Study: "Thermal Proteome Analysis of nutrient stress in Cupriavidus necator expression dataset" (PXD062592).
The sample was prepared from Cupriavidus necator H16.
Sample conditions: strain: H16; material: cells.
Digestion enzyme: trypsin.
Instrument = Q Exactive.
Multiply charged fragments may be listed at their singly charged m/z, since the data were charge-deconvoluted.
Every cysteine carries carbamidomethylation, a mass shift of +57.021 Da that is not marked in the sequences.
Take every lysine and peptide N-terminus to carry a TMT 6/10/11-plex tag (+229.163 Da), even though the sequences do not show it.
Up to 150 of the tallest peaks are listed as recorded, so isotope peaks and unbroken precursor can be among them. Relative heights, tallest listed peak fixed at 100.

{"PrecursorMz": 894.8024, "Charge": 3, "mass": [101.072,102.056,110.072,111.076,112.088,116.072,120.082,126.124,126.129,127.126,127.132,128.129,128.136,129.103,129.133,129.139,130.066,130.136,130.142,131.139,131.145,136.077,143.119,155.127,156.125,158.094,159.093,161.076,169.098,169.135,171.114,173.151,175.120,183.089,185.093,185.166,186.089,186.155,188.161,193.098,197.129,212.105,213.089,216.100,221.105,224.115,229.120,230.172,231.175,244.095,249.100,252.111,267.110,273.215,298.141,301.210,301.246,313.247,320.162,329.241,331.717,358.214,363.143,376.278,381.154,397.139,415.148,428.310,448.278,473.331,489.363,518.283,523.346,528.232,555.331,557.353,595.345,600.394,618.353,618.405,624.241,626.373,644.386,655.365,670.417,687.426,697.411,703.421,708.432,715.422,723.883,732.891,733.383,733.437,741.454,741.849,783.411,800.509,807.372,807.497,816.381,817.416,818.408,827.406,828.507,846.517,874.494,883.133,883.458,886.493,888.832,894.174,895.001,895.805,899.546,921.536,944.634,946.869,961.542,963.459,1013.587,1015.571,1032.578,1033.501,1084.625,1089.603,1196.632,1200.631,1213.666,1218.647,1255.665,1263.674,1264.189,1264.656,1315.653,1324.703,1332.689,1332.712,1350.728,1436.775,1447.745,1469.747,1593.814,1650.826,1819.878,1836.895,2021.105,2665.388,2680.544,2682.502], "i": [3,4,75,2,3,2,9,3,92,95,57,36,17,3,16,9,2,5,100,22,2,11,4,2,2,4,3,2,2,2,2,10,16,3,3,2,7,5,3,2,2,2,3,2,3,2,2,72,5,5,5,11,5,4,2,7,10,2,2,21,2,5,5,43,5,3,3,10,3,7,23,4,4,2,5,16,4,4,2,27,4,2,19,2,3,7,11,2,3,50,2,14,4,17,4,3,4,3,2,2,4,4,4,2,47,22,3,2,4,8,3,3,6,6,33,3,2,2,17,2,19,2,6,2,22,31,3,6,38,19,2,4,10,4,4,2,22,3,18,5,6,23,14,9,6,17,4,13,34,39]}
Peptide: VVESAIANAEHNEGADIDELK
Estimated confidence: 99%
Modified residues: only the fixed ones; Calculated mass: 2681.3914 Da; Cleavages seen: 20 of 20
Identified fragments: 102.056 = immonium E, 110.072 = immonium H, 111.076 = immonium H isotope, 126.124 = reporter ion, 126.129 = reporter ion, 127.126 = reporter ion, 127.132 = reporter ion, 128.129 = reporter ion, 128.136 = reporter ion, 129.133 = reporter ion, 129.139 = reporter ion, 130.136 = reporter ion, 130.142 = reporter ion, 131.139 = reporter ion, 131.145 = reporter ion, 158.094 = int. AN-CO, 186.089 = int. AN, 216.100 = int. NE-CO, 224.115 = int. HN-CO, 229.120 = int. VE, 230.172 = cleaved tag, 231.175 = cleaved tag isotope, 244.095 = int. NE, 249.100 = int. EH-H2O, 252.111 = int. HN, 267.110 = int. EH, 301.246 = a(1), 329.241 = b(1), 358.214 = y(4)-H2O²⁺, 363.143 = int. EHN-H2O, 376.278 = y(1), 381.154 = int. EHN, 428.310 = b(2), 489.363 = y(2), 557.353 = b(3), 600.394 = y(3)-H2O, 618.405 = y(3), 626.373 = b(4)-H2O, 644.386 = b(4), 687.426 = a(5), 697.411 = b(5)-H2O, 715.422 = b(5), 723.883 = b(12)-H2O²⁺, 732.891 = b(12)²⁺, 733.437 = y(4), 800.509 = a(6), 817.416 = b(14)-NH3²⁺, 828.507 = b(6), 846.517 = y(5), 899.546 = b(7), 961.542 = y(6), 1013.587 = b(8), 1032.578 = y(7), 1084.625 = b(9), 1089.603 = y(8), 1196.632 = b(10)-NH3, 1200.631 = y(9)-H2O, 1213.666 = b(10), 1218.647 = y(9), 1315.653 = y(10)-NH3, 1332.689 = y(10), 1332.712 = b(11)-H2O, 1350.728 = b(11), 1447.745 = b(12)-NH3, 1469.747 = y(11), 1593.814 = b(13), 1650.826 = b(14), 1819.878 = b(16)-NH3, 1836.895 = b(16)